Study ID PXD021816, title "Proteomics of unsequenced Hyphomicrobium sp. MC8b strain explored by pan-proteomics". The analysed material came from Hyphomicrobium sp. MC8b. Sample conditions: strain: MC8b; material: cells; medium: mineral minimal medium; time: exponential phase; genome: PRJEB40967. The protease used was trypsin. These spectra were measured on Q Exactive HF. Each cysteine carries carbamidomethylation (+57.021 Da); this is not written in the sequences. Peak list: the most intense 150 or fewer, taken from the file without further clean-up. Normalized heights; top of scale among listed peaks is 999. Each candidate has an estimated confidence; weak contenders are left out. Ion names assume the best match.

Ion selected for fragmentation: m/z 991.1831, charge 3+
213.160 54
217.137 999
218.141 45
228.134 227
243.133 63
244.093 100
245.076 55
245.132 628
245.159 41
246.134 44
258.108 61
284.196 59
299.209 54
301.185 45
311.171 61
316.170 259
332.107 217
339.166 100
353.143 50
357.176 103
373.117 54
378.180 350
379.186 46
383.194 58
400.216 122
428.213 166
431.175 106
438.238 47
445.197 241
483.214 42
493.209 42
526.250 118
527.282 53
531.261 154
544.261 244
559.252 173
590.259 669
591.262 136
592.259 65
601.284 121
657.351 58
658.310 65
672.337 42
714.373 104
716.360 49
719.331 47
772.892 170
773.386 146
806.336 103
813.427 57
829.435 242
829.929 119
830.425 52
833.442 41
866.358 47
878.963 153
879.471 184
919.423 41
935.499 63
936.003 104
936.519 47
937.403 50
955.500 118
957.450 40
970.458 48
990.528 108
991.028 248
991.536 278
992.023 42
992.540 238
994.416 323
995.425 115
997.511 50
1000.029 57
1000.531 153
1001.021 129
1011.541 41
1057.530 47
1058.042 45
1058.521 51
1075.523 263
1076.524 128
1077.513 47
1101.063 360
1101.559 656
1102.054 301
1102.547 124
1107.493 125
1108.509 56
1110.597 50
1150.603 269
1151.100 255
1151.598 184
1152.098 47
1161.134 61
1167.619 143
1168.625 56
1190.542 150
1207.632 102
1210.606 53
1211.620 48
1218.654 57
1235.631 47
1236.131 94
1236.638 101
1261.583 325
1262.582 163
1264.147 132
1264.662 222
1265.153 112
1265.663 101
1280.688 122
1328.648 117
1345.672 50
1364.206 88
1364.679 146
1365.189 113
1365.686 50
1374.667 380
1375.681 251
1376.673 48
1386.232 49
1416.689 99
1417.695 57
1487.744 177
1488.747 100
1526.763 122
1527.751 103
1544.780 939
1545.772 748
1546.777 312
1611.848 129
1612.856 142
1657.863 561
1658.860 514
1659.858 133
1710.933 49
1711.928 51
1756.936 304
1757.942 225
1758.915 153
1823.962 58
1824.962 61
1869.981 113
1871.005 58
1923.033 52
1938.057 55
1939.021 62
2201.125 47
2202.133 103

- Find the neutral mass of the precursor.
  M = (m/z − 1.00728) × 3 = 2970.527 Da.

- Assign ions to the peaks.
    378.180 y3+
  493.209 y4+
  590.259 y5+
  806.336 y7+
  919.423 y8+
  1075.523 y9+
  1190.542 y10+
  1261.583 y11+
  1374.667 y12+
  1487.744 y13+
  1544.780 y14+
  772.892 y14++
  1657.863 y15+
  829.435 y15++
  1756.936 y16+
  878.963 y16++
  1869.981 y17+
  935.499 y17++
  1000.029 y18++
  1057.530 y19++
  2201.125 y20+
  1101.063 y20++
  1150.603 y21++
  1235.631 y23++
  1264.147 y24++
  1364.206 y26++
  245.132 b2+
  316.170 b3+
  559.252 b6+
  672.337 b7+
  1710.933 b17+
  1526.763 y14-H2O+
  217.137 a2+
  531.261 a6+
  213.160 int. LV
  228.134 int. GGL
  243.133 int. EI
  244.093 int. EGG
  245.076 int. DE
  258.108 int. AEG
  284.196 int. IGI
  332.107 int. SDE
  357.176 int. EGGL
  373.117 int. PDC
  431.175 int. VSDE
  218.141 a2+ iso1
  246.134 b2+ iso1
  379.186 y3+ iso1
  591.262 y5+ iso1
  773.386 y14++ iso1
  829.929 y15++ iso1
  830.425 y15++ iso2
  879.471 y16++ iso1
  936.003 y17++ iso1
  1076.524 y9+ iso1
  1101.559 y20++ iso1
  1102.054 y20++ iso2
  1102.547 y20++ iso3
  1151.100 y21++ iso1
  1151.598 y21++ iso2
  1152.098 y21++ iso3
  1236.131 y23++ iso1
  1236.638 y23++ iso2
  1262.582 y11+ iso1
  1375.681 y12+ iso1
  1376.673 y12+ iso2
  1488.747 y13+ iso1
  1545.772 y14+ iso1
  1546.777 y14+ iso2
  1658.860 y15+ iso1
  1659.858 y15+ iso2
  1711.928 b17+ iso1
  1757.942 y16+ iso1
  2202.133 y20+ iso1

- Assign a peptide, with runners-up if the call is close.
  IMAEGGLVSDEIVIGIIADRISEPDCAK
How sure: highly likely
Other possibilities: -

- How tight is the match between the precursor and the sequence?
  The calculated m/z is 991.1753, so the error is +7.8 ppm.

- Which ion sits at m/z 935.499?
  Identity of m/z 935.499: y17++ - the last 17 residues (IVIGIIADRISEPDCAK), charge 2+.

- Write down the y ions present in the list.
  y3, y4, y5, y7, y8, y9, y10, y11, y12, y13, y14, y15, y16, y17, y18, y19, y20, y21, y23, y24 and y26.